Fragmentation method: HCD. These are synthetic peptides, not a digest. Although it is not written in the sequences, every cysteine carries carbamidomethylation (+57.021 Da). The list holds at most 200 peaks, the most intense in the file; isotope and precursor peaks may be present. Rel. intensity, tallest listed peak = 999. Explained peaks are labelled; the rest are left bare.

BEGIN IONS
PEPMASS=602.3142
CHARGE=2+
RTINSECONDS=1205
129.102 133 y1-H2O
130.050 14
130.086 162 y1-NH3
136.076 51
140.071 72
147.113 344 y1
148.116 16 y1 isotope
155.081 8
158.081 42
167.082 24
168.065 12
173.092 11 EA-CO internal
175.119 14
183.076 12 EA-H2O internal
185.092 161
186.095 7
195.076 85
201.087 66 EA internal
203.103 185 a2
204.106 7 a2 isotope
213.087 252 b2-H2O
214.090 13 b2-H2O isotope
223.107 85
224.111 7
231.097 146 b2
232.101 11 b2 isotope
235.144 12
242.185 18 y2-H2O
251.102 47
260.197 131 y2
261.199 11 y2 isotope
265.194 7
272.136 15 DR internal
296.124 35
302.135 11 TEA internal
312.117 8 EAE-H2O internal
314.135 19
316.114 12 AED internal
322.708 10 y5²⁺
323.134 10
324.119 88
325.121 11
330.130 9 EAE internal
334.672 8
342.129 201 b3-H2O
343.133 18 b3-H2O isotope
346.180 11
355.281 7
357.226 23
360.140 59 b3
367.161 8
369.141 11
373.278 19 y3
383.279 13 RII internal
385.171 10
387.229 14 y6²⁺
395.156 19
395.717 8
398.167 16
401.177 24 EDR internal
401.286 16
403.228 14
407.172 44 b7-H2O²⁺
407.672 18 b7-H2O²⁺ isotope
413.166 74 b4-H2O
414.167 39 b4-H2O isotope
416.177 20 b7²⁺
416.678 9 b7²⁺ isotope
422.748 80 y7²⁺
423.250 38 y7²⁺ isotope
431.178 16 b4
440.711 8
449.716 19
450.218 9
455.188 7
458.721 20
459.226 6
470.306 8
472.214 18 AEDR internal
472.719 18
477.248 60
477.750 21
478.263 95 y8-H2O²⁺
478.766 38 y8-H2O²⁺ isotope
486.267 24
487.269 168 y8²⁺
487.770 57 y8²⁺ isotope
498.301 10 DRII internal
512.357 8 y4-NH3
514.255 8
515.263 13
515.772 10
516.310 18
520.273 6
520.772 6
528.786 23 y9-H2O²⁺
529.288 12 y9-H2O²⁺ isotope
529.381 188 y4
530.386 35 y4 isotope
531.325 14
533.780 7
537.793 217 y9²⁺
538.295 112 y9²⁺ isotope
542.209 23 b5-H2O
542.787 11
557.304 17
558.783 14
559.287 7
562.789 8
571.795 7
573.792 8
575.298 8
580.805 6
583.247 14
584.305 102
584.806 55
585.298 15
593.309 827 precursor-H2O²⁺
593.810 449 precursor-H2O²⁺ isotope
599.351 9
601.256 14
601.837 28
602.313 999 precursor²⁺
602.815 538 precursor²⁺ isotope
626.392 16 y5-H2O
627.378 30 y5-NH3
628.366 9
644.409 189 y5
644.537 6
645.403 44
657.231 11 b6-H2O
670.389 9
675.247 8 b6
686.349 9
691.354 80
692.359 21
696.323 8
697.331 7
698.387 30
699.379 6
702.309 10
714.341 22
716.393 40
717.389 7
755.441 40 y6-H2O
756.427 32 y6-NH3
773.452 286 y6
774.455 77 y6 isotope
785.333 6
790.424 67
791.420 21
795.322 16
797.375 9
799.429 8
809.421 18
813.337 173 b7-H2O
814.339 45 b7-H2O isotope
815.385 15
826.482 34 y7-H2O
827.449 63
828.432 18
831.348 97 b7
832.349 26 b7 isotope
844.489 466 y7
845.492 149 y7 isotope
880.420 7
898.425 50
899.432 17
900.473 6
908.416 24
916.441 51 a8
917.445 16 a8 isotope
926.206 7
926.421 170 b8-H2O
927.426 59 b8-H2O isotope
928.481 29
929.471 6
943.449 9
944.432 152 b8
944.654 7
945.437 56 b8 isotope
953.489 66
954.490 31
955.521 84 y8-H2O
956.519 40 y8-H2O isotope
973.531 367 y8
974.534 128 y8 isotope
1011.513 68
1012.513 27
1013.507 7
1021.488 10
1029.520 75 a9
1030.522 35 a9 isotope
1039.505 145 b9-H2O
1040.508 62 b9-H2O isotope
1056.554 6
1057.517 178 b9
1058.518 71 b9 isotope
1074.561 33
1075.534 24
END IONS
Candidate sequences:
  ETEAEDRIIK	0.99
Formula: C50H86N14O20; Calculated mass: 1202.6143 Da; Error: -0.4 ppm; Intensity explained: 79%; Bonds covered: 9 of 9